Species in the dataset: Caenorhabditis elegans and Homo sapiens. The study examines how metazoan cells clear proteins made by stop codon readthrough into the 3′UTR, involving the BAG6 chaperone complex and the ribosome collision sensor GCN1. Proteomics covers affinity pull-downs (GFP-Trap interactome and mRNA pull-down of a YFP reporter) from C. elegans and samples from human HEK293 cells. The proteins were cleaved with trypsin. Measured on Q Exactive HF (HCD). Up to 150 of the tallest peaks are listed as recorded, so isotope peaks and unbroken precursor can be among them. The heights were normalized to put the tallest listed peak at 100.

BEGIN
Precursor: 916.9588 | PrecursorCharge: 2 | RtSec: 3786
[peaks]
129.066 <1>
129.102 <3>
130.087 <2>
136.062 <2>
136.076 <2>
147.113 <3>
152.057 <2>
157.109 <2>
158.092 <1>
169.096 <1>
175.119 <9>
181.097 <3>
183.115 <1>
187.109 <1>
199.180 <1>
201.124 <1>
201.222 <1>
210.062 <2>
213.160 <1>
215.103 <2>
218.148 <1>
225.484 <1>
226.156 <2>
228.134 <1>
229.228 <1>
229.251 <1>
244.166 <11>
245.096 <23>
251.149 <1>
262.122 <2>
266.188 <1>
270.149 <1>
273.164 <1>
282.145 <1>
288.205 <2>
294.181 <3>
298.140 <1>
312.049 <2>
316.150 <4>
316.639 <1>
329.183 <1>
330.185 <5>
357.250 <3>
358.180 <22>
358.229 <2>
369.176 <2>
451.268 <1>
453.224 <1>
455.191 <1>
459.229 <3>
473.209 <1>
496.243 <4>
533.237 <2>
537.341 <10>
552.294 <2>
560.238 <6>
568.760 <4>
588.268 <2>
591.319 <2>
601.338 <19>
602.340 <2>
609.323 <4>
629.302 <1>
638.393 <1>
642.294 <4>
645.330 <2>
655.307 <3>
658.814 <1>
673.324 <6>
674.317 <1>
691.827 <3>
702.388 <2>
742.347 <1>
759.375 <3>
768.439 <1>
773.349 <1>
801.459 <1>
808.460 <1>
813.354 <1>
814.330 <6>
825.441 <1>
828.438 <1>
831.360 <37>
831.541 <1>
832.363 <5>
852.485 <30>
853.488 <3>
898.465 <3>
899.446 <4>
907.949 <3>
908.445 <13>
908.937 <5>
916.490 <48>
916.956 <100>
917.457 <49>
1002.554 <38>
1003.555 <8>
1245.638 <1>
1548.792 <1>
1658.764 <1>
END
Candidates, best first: {"RQSSEQDPHAFVYIR": "near certain, 99%"}
PTMs: none; Elemental formula: C80H121N25O25; Precursor mass error: +3.5 ppm; Matched intensity: 52%; Observed mass: 1831.903 Da; Order not shown by the fragments: R1-S4, Q6-D7, P8-H9
Fragment matches: 136.08 (Y immonium) | 157.11 (y_1-H2O) | 158.09 (y_1-NH3) | 175.12 (y_1) | 288.21 (y_2) | 451.27 (y_3) | 453.22 (internal PHAF) | 459.23 (b_4) | 533.24 (b_9++) | 552.29 (internal PHAFV) | 560.24 (b_10-NH3++) | 568.76 (b_10++) | 588.27 (b_5) | 642.29 (b_11++) | 691.83 (b_12++) | 768.44 (y_6) | 773.35 (b_13++) | 813.35 (b_7-H2O) | 814.33 (b_7-NH3) | 831.36 (b_7) | 832.36 (b_7 M+1) | 907.95 (prec-H2O++) | 908.45 (prec-NH3++) | 916.96 (prec++) | 917.46 (prec++ M+1) | 1002.55 (y_8) | 1003.56 (y_8 M+1) | 1245.64 (y_10)